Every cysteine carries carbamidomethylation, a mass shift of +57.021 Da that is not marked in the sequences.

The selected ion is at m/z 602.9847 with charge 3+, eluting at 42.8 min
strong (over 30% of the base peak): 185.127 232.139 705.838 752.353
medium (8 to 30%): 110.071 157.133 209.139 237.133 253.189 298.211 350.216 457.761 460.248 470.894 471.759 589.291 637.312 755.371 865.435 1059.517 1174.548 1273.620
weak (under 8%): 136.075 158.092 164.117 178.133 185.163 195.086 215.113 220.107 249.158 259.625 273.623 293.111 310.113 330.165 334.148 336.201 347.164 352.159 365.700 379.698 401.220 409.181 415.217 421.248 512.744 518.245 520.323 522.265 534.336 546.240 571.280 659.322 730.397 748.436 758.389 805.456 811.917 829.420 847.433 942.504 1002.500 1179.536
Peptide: IALVHVDGHLYELDGR
Confidence: 0.99
PTMs: none | Monoisotopic mass: 1805.9424 Da | Precursor mass error: -5.6 ppm | Cleavages seen: 14 of 15 | Source protein: Ubiquitin carboxyl-terminal hydrolase isozyme L3 (UCHL3, P15374) | Position in protein: 171-186 | Neutral mass: 1805.932 Da | Order not fixed by the main ion series: G15-R16
Assigned peaks: 110.071 (imm(H)), 136.075 (imm(Y)), 157.133 (a(2)), 158.092 (y(1)-17), 185.127 (b(2)), 195.086 (internal GH), 209.139 (internal VH-28), 215.113 (y(2)-17), 232.139 (y(2)), 237.133 (internal VH), 293.111 (internal YE), 298.211 (b(3)), 310.113 (internal DGH), 336.201 (internal VHV), 347.164 (y(3)), 350.216 (internal LVH), 352.159 (internal HVD), 409.181 (internal HVDG), 460.248 (y(4)), 471.759 (b(9)^2), 534.336 (b(5)), 571.280 (y(5)-18), 589.291 (y(5)), 637.312 (y(11)^2), 705.838 (y(12)^2), 748.436 (b(7)), 752.353 (y(6)), 755.371 (y(13)^2), 805.456 (b(8)), 811.917 (y(14)^2), 847.433 (y(15)^2), 865.435 (y(7)), 942.504 (b(9)), 1002.500 (y(8)), 1059.517 (y(9)), 1174.548 (y(10)), 1273.620 (y(11))

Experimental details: Sample from Homo sapiens. Fragmentation was carried out by HCD.